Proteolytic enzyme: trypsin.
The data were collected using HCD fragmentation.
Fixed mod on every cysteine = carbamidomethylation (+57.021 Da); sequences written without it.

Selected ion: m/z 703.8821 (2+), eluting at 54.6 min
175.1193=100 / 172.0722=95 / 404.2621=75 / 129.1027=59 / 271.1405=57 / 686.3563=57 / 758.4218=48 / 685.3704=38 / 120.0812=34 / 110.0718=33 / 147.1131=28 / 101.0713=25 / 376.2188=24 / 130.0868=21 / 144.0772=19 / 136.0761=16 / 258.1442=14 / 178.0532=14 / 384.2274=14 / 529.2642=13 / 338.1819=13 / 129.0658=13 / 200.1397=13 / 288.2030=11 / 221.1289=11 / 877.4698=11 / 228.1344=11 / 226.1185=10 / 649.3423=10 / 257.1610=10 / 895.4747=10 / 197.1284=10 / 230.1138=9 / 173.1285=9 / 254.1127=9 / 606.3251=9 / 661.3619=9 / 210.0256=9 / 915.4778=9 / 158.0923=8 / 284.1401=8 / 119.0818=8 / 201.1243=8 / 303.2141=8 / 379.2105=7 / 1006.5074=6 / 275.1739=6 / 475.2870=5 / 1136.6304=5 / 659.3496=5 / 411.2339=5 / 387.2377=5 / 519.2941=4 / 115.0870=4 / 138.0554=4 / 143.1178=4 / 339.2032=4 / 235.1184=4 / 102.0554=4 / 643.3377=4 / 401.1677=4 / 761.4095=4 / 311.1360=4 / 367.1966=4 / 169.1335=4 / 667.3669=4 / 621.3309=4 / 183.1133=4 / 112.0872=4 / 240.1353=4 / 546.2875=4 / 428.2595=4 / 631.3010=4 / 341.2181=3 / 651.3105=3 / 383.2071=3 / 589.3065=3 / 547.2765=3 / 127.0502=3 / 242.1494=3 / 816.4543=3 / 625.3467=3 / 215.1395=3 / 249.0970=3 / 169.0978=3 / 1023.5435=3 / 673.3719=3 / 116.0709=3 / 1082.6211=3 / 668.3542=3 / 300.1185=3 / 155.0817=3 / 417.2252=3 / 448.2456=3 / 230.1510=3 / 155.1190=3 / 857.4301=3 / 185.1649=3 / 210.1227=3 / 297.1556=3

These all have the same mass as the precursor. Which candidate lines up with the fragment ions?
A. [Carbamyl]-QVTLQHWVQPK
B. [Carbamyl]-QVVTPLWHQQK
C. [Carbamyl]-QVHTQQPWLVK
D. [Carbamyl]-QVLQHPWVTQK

Pick D, [Carbamyl]-QVLQHPWVTQK. Matched b and y ions stand at 4 for A, 5 for B, 4 for C and 14 for D.

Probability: 99%
Matched peaks: [(147.1131, "y1"), (275.1739, "y2"), (376.2188, "y3"), (475.2870, "y4"), (661.3619, "y5"), (758.4218, "y6"), (895.4747, "y7"), (448.2456, "y7(2+)"), (1023.5435, "y8"), (1136.6304, "y9"), (172.0722, "b1"), (271.1405, "b2"), (384.2274, "b3"), (649.3423, "b5"), (129.1027, "y1-H2O"), (130.0868, "y1-NH3"), (257.1610, "y2-H2O"), (258.1442, "y2-NH3"), (877.4698, "y7-H2O"), (1006.5074, "y8-NH3"), (254.1127, "b2-NH3"), (367.1966, "b3-NH3"), (144.0772, "a1"), (341.2181, "int. VLQ"), (379.2105, "int. LQH"), (383.2071, "int. PWV"), (101.0713, "imm Q"), (110.0718, "imm H")]